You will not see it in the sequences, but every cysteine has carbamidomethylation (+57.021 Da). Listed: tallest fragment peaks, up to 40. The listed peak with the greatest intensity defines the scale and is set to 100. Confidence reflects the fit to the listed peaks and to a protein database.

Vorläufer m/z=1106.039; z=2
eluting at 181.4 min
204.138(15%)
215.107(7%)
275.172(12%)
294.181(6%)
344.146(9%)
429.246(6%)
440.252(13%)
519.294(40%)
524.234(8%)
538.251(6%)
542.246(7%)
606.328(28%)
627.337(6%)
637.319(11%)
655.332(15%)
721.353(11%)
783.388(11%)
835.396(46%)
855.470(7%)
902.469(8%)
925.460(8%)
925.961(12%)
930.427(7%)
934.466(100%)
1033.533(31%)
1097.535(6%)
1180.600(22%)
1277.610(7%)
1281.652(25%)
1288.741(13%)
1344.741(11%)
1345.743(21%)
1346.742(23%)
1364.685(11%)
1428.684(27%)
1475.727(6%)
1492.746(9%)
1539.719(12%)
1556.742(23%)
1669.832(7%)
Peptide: VDEPTLQM(ox)TFVVNDSPFAGK 0.99
Mods: oxidation on M8 | Formula: C98H151N23O33S | Residues whose order the peaks leave open: V1-E3, P4-T5, P16-F17, A18-K20
Annotation: 275.17 y3; 344.15 b3; 440.25 int PTLQ; 519.29 y5; 524.23 b5-H2O; 542.25 b5; 606.33 y6; 627.34 a6; 637.32 b6-H2O; 655.33 b6; 721.35 y7; 783.39 b7; 835.40 y8; 925.46 y17-H2O++; 925.96 y17-NH3++; 930.43 b8; 934.47 y9; 1033.53 y10; 1180.60 y11; 1277.61 b11; 1281.65 y12; 1364.69 y13-CH4SO; 1428.68 y13; 1492.75 y14-CH4SO; 1539.72 y14-NH3; 1556.74 y14; 1669.83 y15

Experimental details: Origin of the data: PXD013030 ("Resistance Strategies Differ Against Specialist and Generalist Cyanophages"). Recorded for this sample: organism: Synechococcus; treatment: cyanophage infection. The peptides result from digestion with trypsin. Instrument: Q Exactive; fragmentation: HCD.